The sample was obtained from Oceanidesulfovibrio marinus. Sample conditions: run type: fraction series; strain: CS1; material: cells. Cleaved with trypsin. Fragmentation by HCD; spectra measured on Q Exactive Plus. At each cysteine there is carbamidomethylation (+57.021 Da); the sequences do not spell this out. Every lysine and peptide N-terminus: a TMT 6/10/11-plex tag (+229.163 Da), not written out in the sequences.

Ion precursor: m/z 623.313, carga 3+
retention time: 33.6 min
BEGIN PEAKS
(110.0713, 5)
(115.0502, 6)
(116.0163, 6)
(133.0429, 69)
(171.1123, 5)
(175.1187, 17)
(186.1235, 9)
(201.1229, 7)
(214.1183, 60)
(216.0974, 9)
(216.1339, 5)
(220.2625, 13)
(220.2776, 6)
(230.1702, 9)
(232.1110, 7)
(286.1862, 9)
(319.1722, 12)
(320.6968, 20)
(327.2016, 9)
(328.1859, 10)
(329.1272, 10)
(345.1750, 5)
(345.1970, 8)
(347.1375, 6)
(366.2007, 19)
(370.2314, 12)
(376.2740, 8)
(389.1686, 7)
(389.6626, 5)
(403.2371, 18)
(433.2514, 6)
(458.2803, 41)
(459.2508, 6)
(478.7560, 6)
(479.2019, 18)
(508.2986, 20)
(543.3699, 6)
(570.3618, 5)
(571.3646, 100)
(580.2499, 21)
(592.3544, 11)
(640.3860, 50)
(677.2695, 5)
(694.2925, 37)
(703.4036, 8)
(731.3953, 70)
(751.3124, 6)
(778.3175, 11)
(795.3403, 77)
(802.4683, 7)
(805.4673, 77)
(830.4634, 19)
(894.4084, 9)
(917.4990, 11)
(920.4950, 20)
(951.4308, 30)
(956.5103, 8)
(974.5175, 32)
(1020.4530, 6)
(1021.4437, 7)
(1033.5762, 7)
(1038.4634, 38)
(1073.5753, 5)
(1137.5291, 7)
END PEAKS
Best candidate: DLICVSGVTNTCGSR
Confidence: firm, 99%
Mods: only the fixed ones
Chemical formula: C72[13C]4H131N22[15N]O27S2
Monoisotopic mass: 1866.9131 Da
Intensity explained: 63%
Bonds covered: 13 of 14
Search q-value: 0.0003
Species: Oceanidesulfovibrio marinus
Observed mass: 1866.917 Da
Order not fixed by the main ion series: G13-S14
Peak labels:
571.3646	b(3)
795.3403	y(7)
731.3953	b(4)
133.0429	Imm-C(cam)
458.2803	b(2)
1038.4634	y(10)
694.2925	y(6)
974.5175	b(7)
951.4308	y(9)
580.2499	y(5)
830.4634	b(5)
479.2019	y(4)
175.1187	y(1)
319.1722	y(3)
778.3175	y(7)-NH3
917.4990	b(6)
329.1272	int CVS-H2O
894.4084	y(8)
230.1702	whole tag
216.0974	int TN
703.4036	a(4)
956.5103	b(7)-H2O
345.1970	b(1)
802.4683	a(5)
1137.5291	y(11)
201.1229	int VT
1021.4437	y(10)-NH3
389.1686	y(7)-H2O^2+
347.1375	int CVS
1020.4530	y(10)-H2O
543.3699	a(3)
677.2695	y(6)-NH3
389.6626	y(7)-NH3^2+
1073.5753	b(8)
345.1750	int SGVT